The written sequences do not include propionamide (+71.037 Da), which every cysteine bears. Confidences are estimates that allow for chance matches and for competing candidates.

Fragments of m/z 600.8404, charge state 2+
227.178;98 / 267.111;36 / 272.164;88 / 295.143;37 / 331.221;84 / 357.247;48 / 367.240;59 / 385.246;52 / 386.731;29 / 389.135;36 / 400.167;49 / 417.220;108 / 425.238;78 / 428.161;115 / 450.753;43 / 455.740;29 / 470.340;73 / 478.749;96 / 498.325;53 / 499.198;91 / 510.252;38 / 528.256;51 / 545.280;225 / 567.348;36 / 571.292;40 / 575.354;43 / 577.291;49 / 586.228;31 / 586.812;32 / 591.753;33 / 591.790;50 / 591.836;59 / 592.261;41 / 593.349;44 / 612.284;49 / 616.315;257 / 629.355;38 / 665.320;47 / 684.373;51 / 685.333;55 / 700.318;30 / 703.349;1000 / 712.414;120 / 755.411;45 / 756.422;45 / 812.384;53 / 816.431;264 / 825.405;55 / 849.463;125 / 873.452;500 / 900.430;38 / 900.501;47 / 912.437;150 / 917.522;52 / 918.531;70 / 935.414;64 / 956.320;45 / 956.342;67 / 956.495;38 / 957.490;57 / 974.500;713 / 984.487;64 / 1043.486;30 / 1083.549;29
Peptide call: LLTGISAQQNR (prob. 0.99)
PTMs: none | Mass error: +3.3 ppm | Matched intensity: 58% | Bonds covered: 7 of 10 | Protein match: Clathrin heavy chain 1 (CLTC, Q00610) | Species: Homo sapiens | Precursor neutral mass: 1199.666 Da | Order not shown by the fragments: Q9-R11
Labelled peaks: 227.178 (b2), 357.247 (a4), 385.246 (b4), 417.220 (y3), 478.749 (y9-H2O++), 498.325 (b5), 528.256 (y4-NH3), 545.280 (y4), 567.348 (b6-H2O), 591.836 (parent-H2O++), 616.315 (y5), 685.333 (y6-H2O), 703.349 (y6), 816.431 (y7), 873.452 (y8), 956.495 (y9-H2O), 974.500 (y9)

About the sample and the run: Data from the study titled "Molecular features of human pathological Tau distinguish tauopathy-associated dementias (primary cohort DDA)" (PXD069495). Sample organism: Homo sapiens. Experimental condition: material: cerebral cortex; clinical group: Alzheimer disease; extract: sarkosyl-insoluble fraction. Peptides were produced with trypsin as the protease. These spectra were measured on timsTOF Pro.